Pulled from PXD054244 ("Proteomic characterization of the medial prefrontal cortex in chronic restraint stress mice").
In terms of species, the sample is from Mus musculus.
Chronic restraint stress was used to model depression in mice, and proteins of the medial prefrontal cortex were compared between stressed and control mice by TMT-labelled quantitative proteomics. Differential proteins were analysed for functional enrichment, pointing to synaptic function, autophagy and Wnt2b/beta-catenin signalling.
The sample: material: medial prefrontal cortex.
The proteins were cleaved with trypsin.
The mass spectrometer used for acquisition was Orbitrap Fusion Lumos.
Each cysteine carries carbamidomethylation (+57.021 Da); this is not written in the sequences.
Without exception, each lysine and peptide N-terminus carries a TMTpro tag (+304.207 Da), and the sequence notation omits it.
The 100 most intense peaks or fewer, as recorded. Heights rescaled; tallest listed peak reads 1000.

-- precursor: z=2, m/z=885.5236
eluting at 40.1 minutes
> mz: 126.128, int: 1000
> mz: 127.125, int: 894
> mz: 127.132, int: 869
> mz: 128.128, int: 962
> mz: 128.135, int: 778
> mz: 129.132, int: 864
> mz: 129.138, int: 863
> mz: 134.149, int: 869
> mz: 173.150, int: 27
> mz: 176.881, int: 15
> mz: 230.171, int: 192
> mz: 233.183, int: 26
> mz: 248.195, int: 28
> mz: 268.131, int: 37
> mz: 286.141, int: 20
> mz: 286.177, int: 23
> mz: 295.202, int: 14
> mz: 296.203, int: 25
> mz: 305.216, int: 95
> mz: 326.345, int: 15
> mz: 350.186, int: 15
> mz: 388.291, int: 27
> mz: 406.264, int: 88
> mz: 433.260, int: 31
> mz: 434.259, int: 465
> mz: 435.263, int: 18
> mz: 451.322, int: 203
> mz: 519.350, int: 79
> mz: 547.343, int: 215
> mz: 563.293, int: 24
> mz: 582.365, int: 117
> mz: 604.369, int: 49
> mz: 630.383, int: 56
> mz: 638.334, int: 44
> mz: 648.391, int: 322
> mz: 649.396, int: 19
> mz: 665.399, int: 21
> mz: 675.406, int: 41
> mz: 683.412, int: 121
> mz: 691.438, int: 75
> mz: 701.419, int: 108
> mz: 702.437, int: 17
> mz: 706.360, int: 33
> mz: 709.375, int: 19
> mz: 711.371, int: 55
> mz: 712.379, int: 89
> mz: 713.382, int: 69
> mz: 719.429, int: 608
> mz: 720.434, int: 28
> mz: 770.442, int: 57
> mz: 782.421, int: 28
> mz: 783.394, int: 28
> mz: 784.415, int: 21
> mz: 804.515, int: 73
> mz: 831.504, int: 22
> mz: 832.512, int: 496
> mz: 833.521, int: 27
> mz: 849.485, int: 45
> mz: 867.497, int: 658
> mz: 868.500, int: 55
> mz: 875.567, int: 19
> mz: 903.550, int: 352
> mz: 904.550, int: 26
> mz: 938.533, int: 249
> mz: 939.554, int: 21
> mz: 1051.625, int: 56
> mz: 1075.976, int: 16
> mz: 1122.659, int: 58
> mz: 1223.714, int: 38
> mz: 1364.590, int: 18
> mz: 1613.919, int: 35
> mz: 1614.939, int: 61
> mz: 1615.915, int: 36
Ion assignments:
* 126.128 = reporter ion
* 128.128 = reporter ion
* 127.125 = reporter ion
* 127.132 = reporter ion
* 134.149 = reporter ion
* 129.132 = reporter ion
* 129.138 = reporter ion
* 128.135 = reporter ion
* 867.497 = y5
* 719.429 = b4
* 832.512 = b5
* 434.259 = b1
* 903.550 = b6
* 648.391 = b3
* 938.533 = y6
* 547.343 = b2
* 451.322 = y1
* 683.412 = y3
* 582.365 = y2
* 701.419 = b4-H2O
* 305.216 = whole tag
* 406.264 = a1
* 519.350 = a2
* 691.438 = a4
* 804.515 = a5
* 1122.659 = y8
* 770.442 = y4
* 1051.625 = y7
* 630.383 = b3-H2O
* 868.500 = y5 iso1
* 849.485 = y5-H2O
* 1223.714 = y9
* 268.131 = internal-PST-H2O
* 720.434 = b4 iso1
* 833.521 = b5 iso1
* 904.550 = b6 iso1
* 286.177 = internal-ITA
* 665.399 = y3-H2O
* 286.141 = internal-PST
* 649.396 = b3 iso1
* 435.263 = b1 iso1
Match: EITALAPSTMK
Posterior probability: 99%
Mods: only the fixed ones; Formula: C66[13C]14H138N14[15N]4O23S; Calculated mass: 1769.0254 Da; Error: +4.1 ppm; Bonds covered: 10 of 10; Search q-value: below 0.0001; Residues the ladder does not order: none